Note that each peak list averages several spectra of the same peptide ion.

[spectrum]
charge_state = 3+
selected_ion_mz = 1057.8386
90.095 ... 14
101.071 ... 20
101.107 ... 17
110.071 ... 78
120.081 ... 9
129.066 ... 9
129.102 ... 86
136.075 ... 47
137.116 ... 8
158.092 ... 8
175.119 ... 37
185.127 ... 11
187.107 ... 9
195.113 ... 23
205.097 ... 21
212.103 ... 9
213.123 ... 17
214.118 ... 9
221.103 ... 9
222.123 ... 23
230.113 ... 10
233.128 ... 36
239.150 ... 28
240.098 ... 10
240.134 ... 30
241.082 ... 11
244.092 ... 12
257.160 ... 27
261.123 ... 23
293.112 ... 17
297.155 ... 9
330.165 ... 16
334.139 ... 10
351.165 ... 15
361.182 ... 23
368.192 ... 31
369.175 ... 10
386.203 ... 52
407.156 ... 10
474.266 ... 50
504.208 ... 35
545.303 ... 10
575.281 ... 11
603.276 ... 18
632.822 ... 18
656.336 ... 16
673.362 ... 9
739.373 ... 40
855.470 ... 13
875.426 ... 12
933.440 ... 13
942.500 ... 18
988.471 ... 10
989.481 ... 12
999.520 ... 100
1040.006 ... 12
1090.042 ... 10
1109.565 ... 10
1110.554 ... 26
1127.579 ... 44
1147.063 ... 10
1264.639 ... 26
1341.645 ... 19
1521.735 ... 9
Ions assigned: y1 +R = 175.119, y3 +GE = 361.182, y4 +L = 474.266, y5 +A = 545.303, y6 +Q = 673.362, b2 +KQ = 257.160, b3 +E = 386.203, b8 = 988.471, y1-NH3 = 158.092, y6-NH3 = 656.336, b2-H2O = 239.150, b2-NH3 = 240.134, b2-H2O^2 = 120.081, b3-H2O = 368.192, b3-NH3 = 369.175, b4-H2O^2 = 233.128, a1 = 101.107, int(TLD) = 330.165, int(YEN) = 407.156, int(PYEN) = 504.208, int(PYENV) = 603.276, immonium Q = 101.071, immonium H = 110.071, immonium Y = 136.075, b8+i = 989.481
Assignment: KQEPYENVTLDVEEQHQGSVM[+57.0215]QALGER (55%); else KQEPYENVTLDVEEQH[+57.0215]QGSVMQALGER (20%)
The peaks do not settle the modification site.

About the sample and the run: The sample was obtained from Escherichia coli. Fragmentation type: HCD.